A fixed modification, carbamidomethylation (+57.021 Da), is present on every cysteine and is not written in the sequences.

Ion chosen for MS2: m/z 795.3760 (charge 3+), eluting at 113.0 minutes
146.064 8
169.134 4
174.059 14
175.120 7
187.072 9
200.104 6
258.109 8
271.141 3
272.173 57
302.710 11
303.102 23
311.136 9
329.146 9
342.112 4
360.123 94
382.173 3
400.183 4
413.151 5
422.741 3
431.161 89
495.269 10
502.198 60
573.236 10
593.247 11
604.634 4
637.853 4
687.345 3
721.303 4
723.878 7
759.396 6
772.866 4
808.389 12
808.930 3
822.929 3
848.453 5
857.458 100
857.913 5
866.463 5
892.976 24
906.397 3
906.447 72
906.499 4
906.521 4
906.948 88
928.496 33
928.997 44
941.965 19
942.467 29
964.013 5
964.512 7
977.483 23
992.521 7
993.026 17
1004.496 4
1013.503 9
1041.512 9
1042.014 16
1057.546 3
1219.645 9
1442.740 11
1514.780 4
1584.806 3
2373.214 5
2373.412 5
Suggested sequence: (+42.01)-MEGAAAPVAGDRPDLGLGAPGS(+79.97)PR
Probability: 99%
Error: +2.9 ppm | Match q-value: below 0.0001 | Organism: Homo sapiens | Observed mass: 2383.106 Da
What each peak is:
- y1, 175.120
- y2, 272.173
- y5, 593.247
- y7, 721.303
- y10, 1004.496
- y15(2+), 772.866
- y16(2+), 808.389
- y17(2+), 857.913
- y18(2+), 906.447
- y19(2+), 941.965
- y20(2+), 977.483
- y22(2+), 1041.512
- b1, 174.059
- b2, 303.102
- b3, 360.123
- b4, 431.161
- b5, 502.198
- b6, 573.236
- y5-H3PO4, 495.269
- y10-H3PO4, 906.521
- y13-H3PO4(2+), 637.853
- y15-H3PO4(2+), 723.878
- y16-H3PO4(2+), 759.396
- y17-H3PO4(2+), 808.930
- y18-H3PO4(2+), 857.458
- y19-H3PO4(2+), 892.976
- y20-H3PO4(2+), 928.496
- y21-H3PO4(2+), 964.013
- y22-H3PO4(2+), 992.521
- b3-H2O, 342.112
- b4-H2O, 413.151
- a1, 146.064
- internal EG, 187.072
- internal GAA, 200.104
- internal EGA, 258.109
- internal GAAA, 271.141
- internal EGAA, 329.146
- y18(2+) M+1, 906.948
- y20-H3PO4(2+) M+1, 928.997
- y19(2+) M+1, 942.467
- y21-H3PO4(2+) M+1, 964.512
- y22(2+) M+1, 1042.014

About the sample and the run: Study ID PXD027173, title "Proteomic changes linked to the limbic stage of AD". The sample was obtained from Homo sapiens. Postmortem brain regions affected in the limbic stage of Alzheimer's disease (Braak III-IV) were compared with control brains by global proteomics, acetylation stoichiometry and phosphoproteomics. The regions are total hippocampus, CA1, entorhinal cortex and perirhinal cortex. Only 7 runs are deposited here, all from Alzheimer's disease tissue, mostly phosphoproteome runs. Conditions of this sample: material: brain tissue, perirhinal cortex; clinical group: Alzheimer's disease (Braak stage III-IV); extract: Fe(III)-IMAC phosphopeptide enrichment. Cleavage enzyme: trypsin. The measurements used Q Exactive HF as the mass spectrometer and HCD for fragmentation.